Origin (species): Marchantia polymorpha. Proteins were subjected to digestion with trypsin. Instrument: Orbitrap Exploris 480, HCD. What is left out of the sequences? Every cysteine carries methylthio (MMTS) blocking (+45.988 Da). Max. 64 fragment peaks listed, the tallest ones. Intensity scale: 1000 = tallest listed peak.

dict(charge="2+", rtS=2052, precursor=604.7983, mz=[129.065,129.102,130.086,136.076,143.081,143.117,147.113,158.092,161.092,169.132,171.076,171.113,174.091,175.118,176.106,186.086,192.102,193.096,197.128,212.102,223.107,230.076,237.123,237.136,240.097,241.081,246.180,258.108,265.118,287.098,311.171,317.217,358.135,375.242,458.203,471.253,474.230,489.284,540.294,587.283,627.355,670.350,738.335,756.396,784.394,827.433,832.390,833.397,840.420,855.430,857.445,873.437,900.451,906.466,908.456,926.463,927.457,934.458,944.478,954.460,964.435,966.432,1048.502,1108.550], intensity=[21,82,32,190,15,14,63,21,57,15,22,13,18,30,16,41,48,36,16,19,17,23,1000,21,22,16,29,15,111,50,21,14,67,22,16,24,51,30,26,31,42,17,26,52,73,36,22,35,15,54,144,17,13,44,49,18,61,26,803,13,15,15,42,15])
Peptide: TYSTERPVNAA (secure)
Chemical formula: C51H81N15O19
Explained intensity: 71%
Bond coverage: 7 of 10
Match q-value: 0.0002
Protein: Eukaryotic translation initiation factor 3 subunit I (AXG93_4022s1010, A0A176VZ51)
Peptide ends: one end was not made by the enzyme
Residues whose order the peaks leave open: T1-Y2, P7-V8
Fragment matches: 136.076 [imm. Y] | 143.081 [y2-H2O] | 158.092 [int. NA-CO] | 161.092 [y2] | 169.132 [int. PV-CO] | 186.086 [int. NA] | 197.128 [int. PV] | 237.123 [a2] | 258.108 [y3-NH3] | 265.118 [b2] | 311.171 [int. PVN] | 471.253 [y5] | 474.230 [int. STER] | 627.355 [y6] | 738.335 [b6] | 756.396 [y7] | 840.420 [y8-NH3] | 857.445 [y8] | 906.466 [a8] | 926.463 [y9-H2O] | 927.457 [y9-NH3] | 934.458 [b8] | 944.478 [y9] | 1048.502 [b9]